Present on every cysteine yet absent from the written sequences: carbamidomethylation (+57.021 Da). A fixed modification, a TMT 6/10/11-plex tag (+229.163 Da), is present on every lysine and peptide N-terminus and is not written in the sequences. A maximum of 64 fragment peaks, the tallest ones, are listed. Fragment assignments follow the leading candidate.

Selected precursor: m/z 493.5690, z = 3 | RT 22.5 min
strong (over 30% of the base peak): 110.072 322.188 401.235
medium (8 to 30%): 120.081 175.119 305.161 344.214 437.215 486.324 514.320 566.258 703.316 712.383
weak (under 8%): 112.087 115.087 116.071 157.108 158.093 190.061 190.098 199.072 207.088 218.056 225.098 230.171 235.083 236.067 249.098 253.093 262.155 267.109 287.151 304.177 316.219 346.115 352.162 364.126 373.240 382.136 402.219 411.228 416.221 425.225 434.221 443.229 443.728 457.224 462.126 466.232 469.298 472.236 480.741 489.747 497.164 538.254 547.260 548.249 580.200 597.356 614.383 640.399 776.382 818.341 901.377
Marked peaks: y1 at 175.119; y2 at 322.188; y3 at 437.215; y4 at 566.258; y5 at 703.316; y5^2 at 352.162; y6 at 818.341; b1 at 344.214; b2 at 401.235; b3 at 514.320; b5 at 776.382; b6^2 at 457.224; y1-H2O at 157.108; y1-NH3 at 158.093; y2-H2O at 304.177; y2-NH3 at 305.161; y4-H2O at 548.249; y7-CH4SO at 901.377; b4-CH4SO at 597.356; b5-CH4SO at 712.383; a1 at 316.219; a2 at 373.240; a3 at 486.324; precursor-CH4SO^3 at 472.236; internal DH-CO at 225.098; internal HE-H2O at 249.098; internal DH at 253.093; internal HE at 267.109; internal DHE-H2O at 364.126; internal DHE at 382.136; internal DHED at 497.164; H immonium at 110.072; R-NH3 immonium at 112.087; F immonium at 120.081; whole tag at 230.171
Suggested sequence: NGLM(+15.99)DHEDFR
Certainty: 0.99
Other possibilities: none in contention
Modifications: oxidation on M4; Explained intensity: 85%; Backbone bonds with an ion: 9 of 9; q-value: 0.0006; From protein: Alpha-actinin-2 (Actn2, Q9JI91); Protein positions: 770-779; Measured neutral mass: 1477.685 Da; Residues the ladder does not order: none

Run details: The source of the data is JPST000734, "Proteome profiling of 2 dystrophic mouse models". Taxonomy: Mus musculus. Conditions of this sample: strain: C57BL/6 background; material: tibialis anterior muscle; health: mixed: healthy and Duchenne muscular dystrophy models; multiplexed genotypes: wild type, mdx, mdx52 (3 mice each); fraction: IEF fraction 48. Proteolysis was carried out with trypsin. Note that the data were acquired on Q Exactive with HCD fragmentation.